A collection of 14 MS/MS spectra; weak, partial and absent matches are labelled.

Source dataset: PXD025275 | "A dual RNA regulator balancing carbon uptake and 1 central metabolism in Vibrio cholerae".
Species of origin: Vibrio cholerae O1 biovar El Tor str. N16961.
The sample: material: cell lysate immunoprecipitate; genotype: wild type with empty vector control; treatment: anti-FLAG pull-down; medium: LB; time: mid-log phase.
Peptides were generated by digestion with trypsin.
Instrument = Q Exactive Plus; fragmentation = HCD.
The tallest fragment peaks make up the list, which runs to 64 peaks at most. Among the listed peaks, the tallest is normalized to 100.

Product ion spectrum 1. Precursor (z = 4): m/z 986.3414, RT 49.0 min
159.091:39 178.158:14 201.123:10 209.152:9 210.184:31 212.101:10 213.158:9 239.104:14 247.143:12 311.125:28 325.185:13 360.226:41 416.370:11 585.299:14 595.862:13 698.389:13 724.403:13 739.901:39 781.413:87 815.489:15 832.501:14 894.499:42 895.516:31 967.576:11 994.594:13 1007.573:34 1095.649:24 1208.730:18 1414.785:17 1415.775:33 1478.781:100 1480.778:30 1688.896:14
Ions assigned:
y6	724.40
y7	781.41
y8	894.50
y9	1007.57
y13	1478.78
y13^2+	739.90
b8	895.52
b9	994.59
b10	1095.65
b11	1208.73
b15^2+	832.50
b11-H2O^2+	595.86
int(VT)	201.12
int(PN)	212.10
int(IV)	213.16
int(FV)	247.14
int(IPN)	325.19
int(VLF)	360.23
int(PNLM[Oxidation]I)	585.30
int(PNLM[Oxidation]II)	698.39
imm. W	159.09
Peptide matches:
* KLNLQNAIVTLIVGWLVLFVLIPNLM[Oxidation]IIGTSFLTR at M+3 - probable
PTMs: oxidation on M26; Residues whose order the peaks leave open: K1-I8, I12-W15, L16-I22, P23-M26, T30-R35

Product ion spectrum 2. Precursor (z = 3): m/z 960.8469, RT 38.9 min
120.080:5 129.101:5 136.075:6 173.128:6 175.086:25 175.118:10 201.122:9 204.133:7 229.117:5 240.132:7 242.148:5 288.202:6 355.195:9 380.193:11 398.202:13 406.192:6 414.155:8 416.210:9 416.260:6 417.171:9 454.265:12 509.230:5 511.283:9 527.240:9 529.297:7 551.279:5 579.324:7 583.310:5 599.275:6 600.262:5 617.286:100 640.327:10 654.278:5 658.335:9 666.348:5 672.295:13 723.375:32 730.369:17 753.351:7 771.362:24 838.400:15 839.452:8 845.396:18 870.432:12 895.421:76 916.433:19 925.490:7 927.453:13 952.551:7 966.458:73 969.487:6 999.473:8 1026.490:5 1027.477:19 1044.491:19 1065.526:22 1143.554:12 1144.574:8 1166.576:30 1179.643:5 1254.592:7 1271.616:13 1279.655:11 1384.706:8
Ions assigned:
y2	204.13
y4	406.19
y6	617.29
y7	730.37
y8	845.40
y9	916.43
y10	1044.49
y11	1143.55
y12	1271.62
y13	1384.71
b5	416.21
b6	529.30
b7	658.34
b10	925.49
y1-H2O	129.10
y6-H2O	599.28
y6-NH3	600.26
y10-H2O	1026.49
y12-NH3	1254.59
y19-H2O^2+	969.49
b3-H2O	240.13
b5-H2O	398.20
b6-H2O	511.28
b7-H2O	640.33
int(PAVS)	355.20
int(PAVSV)	454.27
Peptide matches:
* GSISAIEPAVSVQSGLIQVQADIPNSDGK - probable
PTMs: none; Residues whose order the peaks leave open: G1-A5, P8-V10, S11-L16, P24-N25, S26-D27, G28-K29

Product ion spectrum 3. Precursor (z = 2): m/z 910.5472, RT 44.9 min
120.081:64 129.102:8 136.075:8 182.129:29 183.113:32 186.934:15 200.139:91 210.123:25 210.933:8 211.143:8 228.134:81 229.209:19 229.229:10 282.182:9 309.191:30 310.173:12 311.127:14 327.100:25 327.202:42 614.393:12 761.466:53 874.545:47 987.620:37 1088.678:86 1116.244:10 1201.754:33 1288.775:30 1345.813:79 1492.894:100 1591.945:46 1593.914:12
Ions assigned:
y6	614.39
y7	761.47
y8	874.55
y9	987.62
y10	1088.68
y11	1201.75
y12	1288.78
y13	1345.81
y14	1492.89
y15	1591.95
b2	228.13
b3	327.20
b2-H2O	210.12
b3-H2O	309.19
b3-NH3	310.17
a2	200.14
imm. F	120.08
Peptide matches:
* QVVFGSLTILFALLAAR at M+1 - confident
PTMs: none; Residues whose order the peaks leave open: Q1-V2, A12-R17

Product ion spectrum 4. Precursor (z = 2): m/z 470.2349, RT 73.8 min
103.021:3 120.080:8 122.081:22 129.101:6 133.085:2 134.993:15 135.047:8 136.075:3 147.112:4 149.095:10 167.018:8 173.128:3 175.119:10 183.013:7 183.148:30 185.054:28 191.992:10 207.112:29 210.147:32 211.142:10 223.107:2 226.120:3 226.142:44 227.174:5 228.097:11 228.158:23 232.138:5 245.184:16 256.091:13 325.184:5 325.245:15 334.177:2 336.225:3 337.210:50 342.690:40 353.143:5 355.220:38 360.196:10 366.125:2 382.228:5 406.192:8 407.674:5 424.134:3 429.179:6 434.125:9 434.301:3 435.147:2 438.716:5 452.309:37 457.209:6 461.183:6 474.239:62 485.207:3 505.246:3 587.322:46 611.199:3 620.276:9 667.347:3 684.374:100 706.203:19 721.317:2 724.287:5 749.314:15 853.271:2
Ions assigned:
y1	175.12
y2	232.14
y3	360.20
y4	474.24
y5	587.32
y6	684.37
y6^2+	342.69
b2	185.05
b3	256.09
b4	353.14
y4-NH3	457.21
y6-NH3	667.35
y6-NH3^2+	334.18
a3	228.10
int(PLN)	325.18
Peptide matches:
* SN[Ammonia-loss]APLNQGR - likely

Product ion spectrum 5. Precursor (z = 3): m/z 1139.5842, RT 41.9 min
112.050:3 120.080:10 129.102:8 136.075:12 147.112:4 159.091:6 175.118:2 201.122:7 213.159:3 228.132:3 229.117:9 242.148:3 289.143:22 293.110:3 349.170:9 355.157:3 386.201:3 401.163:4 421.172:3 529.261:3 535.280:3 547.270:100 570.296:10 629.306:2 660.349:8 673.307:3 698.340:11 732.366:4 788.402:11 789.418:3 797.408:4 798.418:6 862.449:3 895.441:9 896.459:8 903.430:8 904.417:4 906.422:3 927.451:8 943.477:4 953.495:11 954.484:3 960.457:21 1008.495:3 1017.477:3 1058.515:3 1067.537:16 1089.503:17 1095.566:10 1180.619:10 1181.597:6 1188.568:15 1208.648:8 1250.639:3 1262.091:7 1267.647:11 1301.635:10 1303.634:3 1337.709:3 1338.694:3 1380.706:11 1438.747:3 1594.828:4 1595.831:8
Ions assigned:
y1	147.11
y3	349.17
y5	547.27
y6	660.35
y8	788.40
y9	903.43
y10	960.46
y11	1089.50
y12	1188.57
y13	1301.64
b5	570.30
b8	895.44
b10	1095.57
b11	1208.65
b12	1337.71
b15	1594.83
b17^2+	943.48
y1-H2O	129.10
y5-H2O	529.26
y8-NH3^2+	386.20
b14-H2O^2+	732.37
b15-NH3^2+	789.42
int(VT)	201.12
int(VL)	213.16
int(EV)	229.12
int(LQ)	242.15
int(YE)	293.11
int(VEGN[Deamidated])	401.16
int(QYE)	421.17
imm. Y	136.08
b15 isotope	1595.83
Peptide matches:
* DNALRPEVTVLESGLQYEVLVEGN[Deamidated]GAIPTSDK at M+2 - probable
PTMs: deamidation on N24; Residues whose order the peaks leave open: D1-R5, P6-V8, T9-V10, S13-L15, Q16-Y17, E18-V19, G25-A26, P28-T29, S30-D31

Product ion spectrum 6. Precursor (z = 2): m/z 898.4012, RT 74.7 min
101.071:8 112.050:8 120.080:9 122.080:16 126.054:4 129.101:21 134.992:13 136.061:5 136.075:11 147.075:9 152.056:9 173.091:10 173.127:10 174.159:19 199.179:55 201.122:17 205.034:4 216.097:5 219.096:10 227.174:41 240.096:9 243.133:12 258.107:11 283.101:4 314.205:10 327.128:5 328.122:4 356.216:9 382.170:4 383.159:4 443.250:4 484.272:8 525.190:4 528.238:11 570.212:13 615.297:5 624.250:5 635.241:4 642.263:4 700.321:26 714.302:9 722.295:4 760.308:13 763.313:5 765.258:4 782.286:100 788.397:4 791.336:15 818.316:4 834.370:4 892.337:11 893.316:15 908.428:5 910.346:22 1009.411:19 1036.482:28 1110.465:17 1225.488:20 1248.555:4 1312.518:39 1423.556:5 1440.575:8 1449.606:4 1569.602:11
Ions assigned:
y2	219.10
y7	782.29
y8	910.35
y9	1009.41
y10	1110.47
y11	1225.49
y12	1312.52
y13	1440.58
y14	1569.60
b2	227.17
b3	356.22
b4	484.27
b11	1248.56
y7-NH3	765.26
y8-H2O	892.34
y8-NH3	893.32
y13-NH3	1423.56
a2	199.18
int(TV-CO)	173.13
int(TV)	201.12
int(QS)	216.10
int(EQ-H2O)	240.10
int(LE)	243.13
int(EQ)	258.11
imm. Q	101.07
Peptide matches:
* LLEQSDTVQPDNSQAE + a sodium ion in place of a proton (+21.982 Da) (site open) - probable

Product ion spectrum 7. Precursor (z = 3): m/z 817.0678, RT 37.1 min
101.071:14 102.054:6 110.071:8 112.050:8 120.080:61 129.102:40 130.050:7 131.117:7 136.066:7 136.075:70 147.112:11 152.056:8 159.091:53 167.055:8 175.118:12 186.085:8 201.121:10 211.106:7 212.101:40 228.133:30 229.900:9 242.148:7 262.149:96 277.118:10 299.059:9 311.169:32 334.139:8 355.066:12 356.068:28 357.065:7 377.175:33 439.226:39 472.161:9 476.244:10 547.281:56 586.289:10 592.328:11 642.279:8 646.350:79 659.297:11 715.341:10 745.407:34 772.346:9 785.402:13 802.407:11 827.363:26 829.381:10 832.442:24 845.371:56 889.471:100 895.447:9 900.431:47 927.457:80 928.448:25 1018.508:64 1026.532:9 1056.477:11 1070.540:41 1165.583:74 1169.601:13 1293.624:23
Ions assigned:
y1	175.12
y2	262.15
y3	377.18
y4	476.24
y5	547.28
y6	646.35
y7	745.41
y8	832.44
y9	889.47
y10	1018.51
y11	1165.58
y12	1293.62
y15^2+	802.41
y16^2+	895.45
b2	228.13
b7	659.30
b8	845.37
b10	1056.48
b2-NH3	211.11
b7-NH3	642.28
b8-H2O	827.36
int(QG)	186.09
int(PN)	212.10
int(FE)	277.12
int(PNV)	311.17
int(FEG)	334.14
int(PNVQ)	439.23
int(PNVQFE)	715.34
imm. Q	101.07
imm. E	102.05
imm. F	120.08
imm. W	159.09
Peptide matches:
* VQGSSEAWPNVQFEGSVVAVDSR at M+1 - confident
PTMs: none; Residues whose order the peaks leave open: V1-Q2, G3-A7, P9-N10

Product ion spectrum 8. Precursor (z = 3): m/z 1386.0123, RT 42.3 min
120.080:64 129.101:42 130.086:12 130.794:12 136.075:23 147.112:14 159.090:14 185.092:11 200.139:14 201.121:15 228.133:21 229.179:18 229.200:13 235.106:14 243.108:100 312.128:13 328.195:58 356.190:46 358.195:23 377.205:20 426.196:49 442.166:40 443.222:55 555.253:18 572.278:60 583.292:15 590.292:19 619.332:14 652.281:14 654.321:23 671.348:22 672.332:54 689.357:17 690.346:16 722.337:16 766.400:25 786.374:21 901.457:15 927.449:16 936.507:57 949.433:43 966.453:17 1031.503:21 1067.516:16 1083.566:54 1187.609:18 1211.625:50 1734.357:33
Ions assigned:
y1	147.11
y3	377.21
y5	619.33
y6	766.40
y8	936.51
y9	1083.57
y10	1211.63
y18^2+	1031.50
y22^2+	1187.61
b3	243.11
b4	356.19
b5	443.22
b6	590.29
b7	689.36
b9	966.45
y1-H2O	129.10
y1-NH3	130.09
b5-NH3	426.20
b6-H2O	572.28
b7-H2O	671.35
b7-NH3	672.33
b8-NH3	786.37
b9-NH3	949.43
a4	328.20
int(NL-CO)	200.14
int(LS)	201.12
int(NL)	228.13
int(SF)	235.11
imm. F	120.08
imm. Y	136.08
Peptide matches:
* GANLSFVNYSEGNTLVDLGAANFSNTSTVQFGLFNKTEK at M+1 - unlikely
* GANLSFVNYSEGN[Deamidated]TLVDLGAANFSNTSTVQFGLFNKTEK - unlikely
* GANLSFVNYSEGNTLVDLGAANFSN[Deamidated]TSTVQFGLFNKTEK - unlikely
* GANLSFVNYSEGNTLVDLGAAN[Deamidated]FSNTSTVQFGLFNKTEK - unlikely
The 1 Da shift has two readings: isotope or deamidation.

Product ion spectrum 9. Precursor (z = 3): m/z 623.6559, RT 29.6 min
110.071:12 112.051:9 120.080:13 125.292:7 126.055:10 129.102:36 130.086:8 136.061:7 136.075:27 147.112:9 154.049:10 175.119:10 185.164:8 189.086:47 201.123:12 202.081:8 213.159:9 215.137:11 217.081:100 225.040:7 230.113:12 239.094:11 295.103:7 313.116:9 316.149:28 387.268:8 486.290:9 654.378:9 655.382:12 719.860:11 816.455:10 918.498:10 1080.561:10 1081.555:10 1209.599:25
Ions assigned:
y1	175.12
y3	387.27
y7	816.46
y9	1080.56
y10	1209.60
y12^2+	719.86
b2	217.08
b3	316.15
a2	189.09
int(VI-CO)	185.16
int(VI)	213.16
int(IT)	215.14
int(TQ)	230.11
imm. Y	136.08
y9 isotope	1081.56
Peptide matches:
* SEVITQEYTEDGKVLR at M+2 - confident
PTMs: none; Residues whose order the peaks leave open: S1-E2, T5-Q6, Y8-T9, E10-K13, V14-L15

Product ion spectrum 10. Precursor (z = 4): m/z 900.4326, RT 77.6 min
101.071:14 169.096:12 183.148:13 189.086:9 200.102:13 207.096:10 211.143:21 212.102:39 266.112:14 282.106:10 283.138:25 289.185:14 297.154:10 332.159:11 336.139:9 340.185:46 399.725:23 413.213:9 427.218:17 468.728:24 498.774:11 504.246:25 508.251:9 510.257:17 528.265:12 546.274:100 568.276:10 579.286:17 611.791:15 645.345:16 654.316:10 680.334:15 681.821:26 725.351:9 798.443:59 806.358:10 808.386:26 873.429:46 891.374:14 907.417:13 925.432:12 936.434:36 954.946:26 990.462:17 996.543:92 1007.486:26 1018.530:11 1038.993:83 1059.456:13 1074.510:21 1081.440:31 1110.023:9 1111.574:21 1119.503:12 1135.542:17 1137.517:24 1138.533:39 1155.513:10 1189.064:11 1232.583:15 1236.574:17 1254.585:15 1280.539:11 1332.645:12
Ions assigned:
y3	289.19
y8	798.44
y8^2+	399.73
y10	996.54
y10^2+	498.77
y11	1111.57
y18^2+	954.95
y19^2+	990.46
y20^2+	1038.99
y21^2+	1074.51
y22^2+	1110.02
y23^2+	1138.53
y24^2+	1189.06
y25^2+	1232.58
b2	212.10
b3	283.14
b5	508.25
b6	579.29
b7	680.33
b8	808.39
b10	1007.49
b11	1135.54
b3-NH3	266.11
int(PA)	169.10
int(ST)	189.09
int(QA)	200.10
int(APQ)	297.15
int(PSF)	332.16
int(AQNV)	413.21
int(LDPT)	427.22
int(PQATQQ)	654.32
imm. Q	101.07
Peptide matches:
* NPAPQATQQAQSTGAAPAPSFSDELDPTPAQNVAAK with a sodium ion in place of a proton (+21.982 Da) (unlocalised) - probable

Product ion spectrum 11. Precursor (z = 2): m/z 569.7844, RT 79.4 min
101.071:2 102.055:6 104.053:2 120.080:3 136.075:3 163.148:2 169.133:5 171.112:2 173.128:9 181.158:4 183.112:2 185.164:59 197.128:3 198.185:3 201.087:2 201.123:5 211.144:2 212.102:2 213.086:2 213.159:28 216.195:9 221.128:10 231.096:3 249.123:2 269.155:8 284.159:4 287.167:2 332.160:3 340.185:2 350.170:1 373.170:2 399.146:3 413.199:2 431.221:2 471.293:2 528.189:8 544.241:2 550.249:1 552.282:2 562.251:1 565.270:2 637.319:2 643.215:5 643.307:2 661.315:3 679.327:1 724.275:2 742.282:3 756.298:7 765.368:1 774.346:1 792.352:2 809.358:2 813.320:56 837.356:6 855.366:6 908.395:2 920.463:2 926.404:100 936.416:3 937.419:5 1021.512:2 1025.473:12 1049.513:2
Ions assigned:
y4	399.15
y5	528.19
y6	643.22
y7	756.30
y8	813.32
y9	926.40
y10	1025.47
b2	213.16
b10	1049.51
y9-H2O	908.40
a2	185.16
a10	1021.51
int(IG)	171.11
int(ET-H2O)	213.09
int(ET)	231.10
imm. E	102.06
Peptide matches:
* IVIGLDETGEA plus a sodium ion in place of a proton (+21.982 Da), site not determined - probable

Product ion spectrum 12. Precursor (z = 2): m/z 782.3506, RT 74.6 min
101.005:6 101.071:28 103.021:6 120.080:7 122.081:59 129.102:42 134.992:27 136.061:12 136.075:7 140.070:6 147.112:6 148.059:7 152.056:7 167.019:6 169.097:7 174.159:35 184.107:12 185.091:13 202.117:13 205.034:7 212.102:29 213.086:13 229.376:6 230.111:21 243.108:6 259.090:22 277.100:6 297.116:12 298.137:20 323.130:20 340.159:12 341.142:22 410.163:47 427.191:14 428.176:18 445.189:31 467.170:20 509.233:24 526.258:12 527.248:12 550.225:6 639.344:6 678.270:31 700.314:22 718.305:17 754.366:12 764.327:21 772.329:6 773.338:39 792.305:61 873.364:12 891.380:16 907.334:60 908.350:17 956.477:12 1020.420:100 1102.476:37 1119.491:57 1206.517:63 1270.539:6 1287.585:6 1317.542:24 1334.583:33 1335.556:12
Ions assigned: none made
Peptide matches: unidentified

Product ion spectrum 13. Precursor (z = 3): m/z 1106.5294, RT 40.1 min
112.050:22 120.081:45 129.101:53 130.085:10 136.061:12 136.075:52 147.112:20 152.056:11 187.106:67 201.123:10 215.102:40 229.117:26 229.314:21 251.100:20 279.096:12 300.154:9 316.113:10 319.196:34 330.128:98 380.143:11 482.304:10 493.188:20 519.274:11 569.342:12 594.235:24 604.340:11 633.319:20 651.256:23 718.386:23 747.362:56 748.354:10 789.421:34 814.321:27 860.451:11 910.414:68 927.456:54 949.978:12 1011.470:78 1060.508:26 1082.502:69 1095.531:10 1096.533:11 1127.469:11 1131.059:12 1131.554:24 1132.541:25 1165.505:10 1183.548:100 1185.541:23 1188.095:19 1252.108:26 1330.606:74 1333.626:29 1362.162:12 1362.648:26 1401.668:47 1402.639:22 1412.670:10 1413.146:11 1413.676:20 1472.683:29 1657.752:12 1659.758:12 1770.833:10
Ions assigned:
y1	147.11
y3	319.20
y5	519.27
y6	633.32
y7	747.36
y8	910.41
y9	1011.47
y10	1082.50
y11	1183.55
y12	1330.61
y13	1401.67
y14	1472.68
y16	1657.75
y17	1770.83
y18^2+	949.98
y21^2+	1095.53
y22^2+	1131.06
y24^2+	1252.11
y26^2+	1362.16
y27^2+	1412.67
b2	215.10
b3	330.13
b4	493.19
b5	594.24
b6	651.26
b7	814.32
b10	1127.47
b15	1659.76
y1-H2O	129.10
y1-NH3	130.09
y2-NH3	201.12
b25-H2O^2+	1333.63
a2	187.11
int(DY-CO)	251.10
int(DY)	279.10
int(DYT)	380.14
imm. F	120.08
imm. Y	136.08
y22^2+ isotope	1131.55
Peptide matches:
* DVDYTGYELAAGYKLGQAAFTATYNNAETAK at M+1 - confident
PTMs: none; Residues whose order the peaks leave open: D1-V2, E8-L9, A11-Y13, G16-Q17, A27-E28, T29-A30

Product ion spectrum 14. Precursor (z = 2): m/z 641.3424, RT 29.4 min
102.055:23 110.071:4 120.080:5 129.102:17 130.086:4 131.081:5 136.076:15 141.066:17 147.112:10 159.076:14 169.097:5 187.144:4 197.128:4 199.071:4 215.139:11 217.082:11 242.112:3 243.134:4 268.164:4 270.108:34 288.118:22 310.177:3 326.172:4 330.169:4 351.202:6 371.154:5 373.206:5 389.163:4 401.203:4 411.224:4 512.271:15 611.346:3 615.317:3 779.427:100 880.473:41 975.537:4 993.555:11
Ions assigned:
y1	147.11
y7	880.47
y8	993.56
b2	159.08
b3	288.12
b4	401.20
y1-H2O	129.10
y1-NH3	130.09
b2-H2O	141.07
b3-H2O	270.11
a2	131.08
a4	373.21
imm. E	102.06
imm. F	120.08
Peptide matches:
* ASELEFSKLEK at M+1 - likely